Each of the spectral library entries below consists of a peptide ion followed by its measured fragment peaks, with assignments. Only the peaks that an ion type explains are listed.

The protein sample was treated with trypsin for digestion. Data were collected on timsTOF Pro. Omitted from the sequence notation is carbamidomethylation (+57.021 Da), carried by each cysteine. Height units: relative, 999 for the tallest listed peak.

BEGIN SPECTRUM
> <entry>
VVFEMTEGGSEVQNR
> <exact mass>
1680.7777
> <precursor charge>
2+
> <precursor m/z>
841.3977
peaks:
  376.19: 54 int(VFE)
  417.22: 174 y3
  447.26: 86 a4
  475.25: 553 b4
  488.23: 264 y9++
  516.29: 307 y4
  595.27: 50 y11-H2O++
  606.29: 202 b5
  645.33: 138 y5
  679.35: 67 a6
  689.33: 81 b6-H2O
  707.34: 185 b6
  732.36: 175 y6
  733.81: 166 y13-NH3++
  789.38: 351 y7
  818.37: 105 b7-H2O
  832.40: 174 p-H2O++
  836.38: 296 b7
  846.40: 999 y8
  893.41: 63 b8
  975.45: 333 y9
  1076.49: 541 y10
  1148.48: 75 b11-H2O
  1207.53: 578 y11
  1483.65: 671 y13
END SPECTRUM
Chance of being right: 0.99

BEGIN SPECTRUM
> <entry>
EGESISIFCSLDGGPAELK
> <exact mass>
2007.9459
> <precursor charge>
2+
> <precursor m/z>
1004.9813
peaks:
  298.10: 17 b3-H2O
  316.11: 19 b3
  385.13: 28 b4-H2O
  389.24: 18 y3
  403.14: 21 b4
  488.24: 40 a5
  498.22: 121 b5-H2O
  516.23: 51 b5
  557.33: 45 y5
  585.25: 80 b6-H2O
  603.26: 61 b6
  614.35: 35 y6
  671.37: 109 y7
  688.35: 17 a7
  698.33: 119 b7-H2O
  716.35: 70 b7
  747.37: 26 y14++
  786.40: 110 y8
  845.40: 10 b8-H2O
  863.42: 23 b8
  899.48: 31 y9
  986.51: 128 y10
  1023.44: 14 b9
  1110.47: 10 b10
  1146.54: 104 y11
  1293.61: 153 y12
  1406.69: 35 y13
  1493.73: 65 y14
  1606.83: 13 y15
  1693.84: 43 y16
  1822.88: 21 y17
  2008.95: 999 p
END SPECTRUM
Chance of being right: 0.99

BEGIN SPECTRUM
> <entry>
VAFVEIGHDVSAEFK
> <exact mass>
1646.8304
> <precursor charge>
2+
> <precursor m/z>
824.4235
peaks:
  294.18: 51 y2
  318.18: 20 b3
  417.25: 14 b4
  447.22: 32 int(AFVE)
  546.29: 49 b5
  581.29: 55 y5
  659.37: 30 b6
  680.36: 33 y6
  795.39: 48 y7
  932.44: 64 y8
  968.48: 12 b9
  989.47: 178 y9
  1102.55: 39 y10
  1231.59: 153 y11
  1330.66: 85 y12
  1354.66: 49 b13
  1477.73: 193 y13
  1548.77: 70 y14
  1647.83: 999 p
END SPECTRUM
Chance of being right: 0.99

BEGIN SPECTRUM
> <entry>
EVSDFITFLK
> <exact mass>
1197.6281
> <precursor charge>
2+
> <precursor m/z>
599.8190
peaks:
  260.20: 64 y2
  302.13: 73 int(VSD)
  362.21: 120 int(FIT)
  407.26: 170 y3
  413.16: 109 b4-H2O
  508.31: 268 y4
  621.39: 270 y5
  750.46: 64 y6-H2O
  865.47: 60 y7-H2O
  883.48: 354 y7
  970.52: 999 y8
END SPECTRUM
Chance of being right: 0.99